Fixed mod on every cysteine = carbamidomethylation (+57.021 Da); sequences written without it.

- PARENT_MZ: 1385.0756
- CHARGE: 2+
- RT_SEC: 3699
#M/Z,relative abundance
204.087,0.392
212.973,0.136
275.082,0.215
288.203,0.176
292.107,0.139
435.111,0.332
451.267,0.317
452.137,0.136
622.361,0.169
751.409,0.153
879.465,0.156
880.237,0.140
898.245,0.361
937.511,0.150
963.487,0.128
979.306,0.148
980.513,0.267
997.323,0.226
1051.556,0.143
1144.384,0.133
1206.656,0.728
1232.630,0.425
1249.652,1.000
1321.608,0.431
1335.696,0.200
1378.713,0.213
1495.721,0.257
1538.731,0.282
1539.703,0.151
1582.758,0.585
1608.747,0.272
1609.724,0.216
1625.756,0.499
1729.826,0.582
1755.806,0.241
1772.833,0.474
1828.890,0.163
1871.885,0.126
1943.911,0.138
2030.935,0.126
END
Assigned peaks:
288.20,y2 +LR
451.27,y3 +Y
622.36,y4 +K[Carbamyl]
751.41,y5 +E
879.47,y6 +Q
980.51,y7 +T
1051.56,y8 +A
1249.65,y10 +PT
1378.71,y11 +E
1538.73,y12 +C
1625.76,y13 +S
1772.83,y14 +F
1871.89,y15 +V
275.08,b3 +CGG
435.11,b4 +C
898.25,b8
997.32,b9 +V
1144.38,b10 +F
963.49,y7-NH3
1232.63,y10-NH3
1608.75,y13-NH3
1755.81,y14-NH3
880.24,b8-H2O
979.31,b9-H2O
Best match: CGGCCTSDVFSCEPTATQEK[Carbamyl]YLR, probable, 90%
PTMs: carbamylation on K20 | Formula: C111H173N33O42S4 | Monoisotopic mass: 2768.1299 Da | Mass error: +2.4 ppm | Source protein: Platelet-derived growth factor (PDGF) family profile domain-containing protein (DPMN_116218, A0A9D4QTC7) | Location: 110-132 | Taxon: Dreissena polymorpha | Order taken from the database: C1-G3, C5-D8, P14-T15, L22-R23

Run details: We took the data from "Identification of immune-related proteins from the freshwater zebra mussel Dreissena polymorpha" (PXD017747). The sample was taken from Dreissena polymorpha. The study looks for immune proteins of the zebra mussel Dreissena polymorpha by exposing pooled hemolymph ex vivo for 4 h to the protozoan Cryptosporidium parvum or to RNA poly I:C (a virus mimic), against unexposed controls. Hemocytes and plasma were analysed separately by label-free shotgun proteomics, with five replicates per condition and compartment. Peptides were generated by digestion with trypsin. Instrument for these spectra: Q Exactive HF.